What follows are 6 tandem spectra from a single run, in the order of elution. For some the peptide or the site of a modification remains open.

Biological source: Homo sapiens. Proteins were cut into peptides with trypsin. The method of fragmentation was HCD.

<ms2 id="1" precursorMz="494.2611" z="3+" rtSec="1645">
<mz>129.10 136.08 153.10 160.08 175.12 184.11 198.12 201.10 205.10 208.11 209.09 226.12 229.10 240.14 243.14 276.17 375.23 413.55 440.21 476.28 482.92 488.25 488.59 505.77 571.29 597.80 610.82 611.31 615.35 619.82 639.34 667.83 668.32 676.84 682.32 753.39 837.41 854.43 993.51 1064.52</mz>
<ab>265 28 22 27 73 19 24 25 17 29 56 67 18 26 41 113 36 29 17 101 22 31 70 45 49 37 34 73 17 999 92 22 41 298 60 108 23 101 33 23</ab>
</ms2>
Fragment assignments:
175.12 y1 +R
505.77 y8(2+)
571.29 y9(2+) +M
619.82 y10(2+) +P
413.55 y10(3+)
676.84 y11(2+) +N
243.14 b2 +KN
615.35 y5-NH3
993.51 y8-NH3
610.82 y10-H2O(2+)
611.31 y10-NH3(2+)
667.83 y11-H2O(2+)
226.12 b2-NH3
488.25 prec-H2O(3+)
488.59 prec-NH3(3+)
201.10 internal PM-CO
229.10 internal PM
136.08 Imm-Y
Suggested sequence: KNPMTNYTTVRR
Reliability: 0.90

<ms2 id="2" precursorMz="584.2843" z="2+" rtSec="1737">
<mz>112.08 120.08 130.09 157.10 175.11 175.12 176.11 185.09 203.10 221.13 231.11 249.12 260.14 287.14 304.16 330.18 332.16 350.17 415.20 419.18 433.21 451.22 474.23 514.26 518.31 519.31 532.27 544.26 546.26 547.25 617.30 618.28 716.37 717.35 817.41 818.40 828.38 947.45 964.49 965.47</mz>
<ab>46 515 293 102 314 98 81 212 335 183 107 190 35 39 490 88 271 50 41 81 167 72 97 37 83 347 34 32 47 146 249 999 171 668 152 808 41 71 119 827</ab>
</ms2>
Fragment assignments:
175.12 y1 +R
304.16 y2 +E
419.18 y3 +N[Deamidated]
547.25 y4 +Q
618.28 y5 +A
717.35 y6 +V
818.40 y7 +T
965.47 y8 +F
203.10 b2 +TT
350.17 b3 +F
451.22 b4 +T
287.14 y2-NH3
947.45 y8-H2O
474.23 y8-H2O(2+)
185.09 b2-H2O
332.16 b3-H2O
433.21 b4-H2O
532.27 b5-H2O
175.11 a2
221.13 internal TF-CO
231.11 internal TF-H2O
249.12 internal TF
120.08 Imm-F
Suggested sequence: TTFTVAQN[Deamidated]ER
Reliability: 0.99

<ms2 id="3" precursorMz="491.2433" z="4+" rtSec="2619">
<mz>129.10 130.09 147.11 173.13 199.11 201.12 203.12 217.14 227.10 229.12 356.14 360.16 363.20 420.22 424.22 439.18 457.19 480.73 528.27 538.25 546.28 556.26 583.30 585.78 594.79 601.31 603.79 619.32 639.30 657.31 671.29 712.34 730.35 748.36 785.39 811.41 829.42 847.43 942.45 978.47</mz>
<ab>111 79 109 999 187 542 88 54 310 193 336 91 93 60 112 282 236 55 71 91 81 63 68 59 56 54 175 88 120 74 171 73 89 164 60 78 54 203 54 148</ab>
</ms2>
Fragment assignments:
147.11 y1 +K
619.32 y5
748.36 y6 +E
847.43 y7 +V
424.22 y7(2+)
978.47 y8 +M
546.28 y9(2+) +L
603.79 y10(2+) +D
201.12 b2 +SL
556.26 b5 +PEE
657.31 b6 +T
129.10 y1-H2O
130.09 y1-NH3
363.20 y3-H2O
601.31 y5-H2O
730.35 y6-H2O
829.42 y7-H2O
480.73 y8-H2O(2+)
594.79 y10-H2O(2+)
538.25 b5-H2O
639.30 b6-H2O
173.13 a2
528.27 a5
199.11 internal PE-CO
227.10 internal PE
229.12 internal DL
356.14 internal PEE
360.16 internal DLM
457.19 internal PEET
671.29 internal PEETVD
Suggested sequence: SLPEETVDLMVEHTSFK
Reliability: 0.99

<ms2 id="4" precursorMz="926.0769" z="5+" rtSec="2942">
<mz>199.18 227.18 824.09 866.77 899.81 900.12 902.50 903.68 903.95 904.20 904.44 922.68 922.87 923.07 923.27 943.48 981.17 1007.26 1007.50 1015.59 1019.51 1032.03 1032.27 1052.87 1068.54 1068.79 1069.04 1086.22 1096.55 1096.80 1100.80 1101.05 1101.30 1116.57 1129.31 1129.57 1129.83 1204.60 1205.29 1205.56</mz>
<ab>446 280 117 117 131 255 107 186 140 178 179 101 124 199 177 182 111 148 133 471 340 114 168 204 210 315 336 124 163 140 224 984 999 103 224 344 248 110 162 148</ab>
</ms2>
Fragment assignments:
866.77 y21(3+)
943.48 y23(3+) +MV
981.17 y24(3+) +L
1019.51 y25(3+) +D
1086.22 y27(3+) +TV
1204.60 y30(3+) +PEE
227.18 b2 +IL
902.50 b8
1015.59 b9 +L
199.18 a2
922.68 prec-NH3(5+)
922.87 prec-NH3(5+) isotope
923.07 prec-NH3(5+) 2nd isotope
923.27 prec-NH3(5+) 3rd isotope
Suggested sequence: ILEFVGRSLPEETVDLMVEHTSFKEMKKNPMTNYTTVRR
Reliability: 0.60

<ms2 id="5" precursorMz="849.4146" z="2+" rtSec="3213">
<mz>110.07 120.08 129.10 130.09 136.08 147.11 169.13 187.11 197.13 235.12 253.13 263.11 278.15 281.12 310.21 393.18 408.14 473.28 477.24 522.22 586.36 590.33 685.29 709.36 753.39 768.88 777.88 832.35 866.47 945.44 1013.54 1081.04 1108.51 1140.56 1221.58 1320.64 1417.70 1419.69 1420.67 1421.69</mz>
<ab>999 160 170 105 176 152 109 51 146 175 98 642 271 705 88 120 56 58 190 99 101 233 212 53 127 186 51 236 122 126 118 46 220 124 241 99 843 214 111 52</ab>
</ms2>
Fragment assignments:
147.11 y1 +K
278.15 y2 +M
393.18 y3 +D
522.22 y4 +E
685.29 y5 +Y
832.35 y6 +F
945.44 y7 +L
1108.51 y8 +Y
1221.58 y9 +L
1320.64 y10 +V
1417.70 y11 +P
709.36 y11(2+)
777.88 y12(2+) +H
281.12 b2 +[Acetyl]-TH
477.24 b4 +PV
590.33 b5 +L
753.39 b6 +Y
866.47 b7 +L
1013.54 b8 +F
1420.67 b11 +YED
129.10 y1-H2O
130.09 y1-NH3
768.88 y12-H2O(2+)
263.11 b2-H2O
253.13 a2
169.13 internal PV-CO
197.13 internal PV
235.12 internal HP
310.21 internal PVL
408.14 internal YED
473.28 internal PVLY
586.36 internal PVLYL
110.07 Imm-H
120.08 Imm-F
136.08 Imm-Y
Suggested sequence: [Acetyl]-THPVLYLFYEDMK
Reliability: 0.99

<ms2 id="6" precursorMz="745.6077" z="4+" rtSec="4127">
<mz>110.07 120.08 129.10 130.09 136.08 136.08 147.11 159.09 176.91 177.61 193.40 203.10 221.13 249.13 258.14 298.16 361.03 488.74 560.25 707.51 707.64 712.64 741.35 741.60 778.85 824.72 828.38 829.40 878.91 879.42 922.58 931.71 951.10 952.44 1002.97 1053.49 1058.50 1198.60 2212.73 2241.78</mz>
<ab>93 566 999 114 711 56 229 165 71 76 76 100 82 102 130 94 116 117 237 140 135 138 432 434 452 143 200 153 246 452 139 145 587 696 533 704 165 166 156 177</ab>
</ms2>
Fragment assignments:
147.11 y1 +K
778.85 y13(2+)
828.38 y14(2+) +V
878.91 y15(2+) +T
952.44 y16(2+) +F
1002.97 y17(2+) +T
1053.49 y18(2+) +T
951.10 y25(3+)
560.25 b6
130.09 y1-NH3
1058.50 b10-H2O
741.35 prec-NH3(4+)
203.10 internal TT
120.08 Imm-F
136.08 Imm-Y
159.09 Imm-W
741.60 prec-NH3(4+) isotope
Suggested sequence: KGMAGDWKTTFTVAQN[Deamidated]ERFDADYAKK
Reliability: 0.30
Alternatives: KGMAGDWKTTFTVAQ[Deamidated]NERFDADYAKK - 0.25